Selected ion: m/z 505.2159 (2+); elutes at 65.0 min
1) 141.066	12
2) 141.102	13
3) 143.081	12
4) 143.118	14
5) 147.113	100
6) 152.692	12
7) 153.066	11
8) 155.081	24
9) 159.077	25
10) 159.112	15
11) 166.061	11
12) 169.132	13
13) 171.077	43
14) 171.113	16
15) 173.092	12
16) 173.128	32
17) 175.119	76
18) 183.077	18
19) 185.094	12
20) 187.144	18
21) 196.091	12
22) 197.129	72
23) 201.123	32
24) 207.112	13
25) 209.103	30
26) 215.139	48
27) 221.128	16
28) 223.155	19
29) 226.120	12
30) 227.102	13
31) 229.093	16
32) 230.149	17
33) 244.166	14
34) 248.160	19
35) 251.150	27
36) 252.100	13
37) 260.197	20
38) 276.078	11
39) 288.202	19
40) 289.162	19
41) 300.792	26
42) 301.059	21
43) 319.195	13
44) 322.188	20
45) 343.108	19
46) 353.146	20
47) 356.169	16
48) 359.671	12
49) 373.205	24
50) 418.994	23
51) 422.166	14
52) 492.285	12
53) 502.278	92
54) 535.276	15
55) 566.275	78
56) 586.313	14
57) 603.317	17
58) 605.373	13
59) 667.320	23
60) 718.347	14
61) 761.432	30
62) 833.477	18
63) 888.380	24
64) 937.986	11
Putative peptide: [Gln->pyro-Glu]-QAC[Carbamidomethyl]TPM[Oxidation]FR - 99%
Modified residues: cyclisation to pyroglutamate on the N-terminus, carbamidomethylation on C3 and oxidation on M6 | Formula: C42H64N12O13S2 | Theoretical neutral mass: 1008.4157 Da | Share of listed intensity explained: 23% | Bonds covered: 5 of 7 | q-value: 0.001 | Species: Rattus norvegicus | Residues the ladder does not order: Q1-A2, P5-M6
Ions assigned: a2 = 155.081; y1 = 175.119; b2 = 183.077; y2 = 322.188; b3 = 343.108; y4-CH4SO = 502.278; y4 = 566.275; y5 = 667.320

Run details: Taxon: Rattus norvegicus. Sample details: strain: Sprague-Dawley; material: liver; treatment: disulfiram; dose: 100 mg/kg body weight; medium: standard diet; time: 12 weeks. The digestion used trypsin. The fragmentation method was HCD, and the measurements were made on Q Exactive.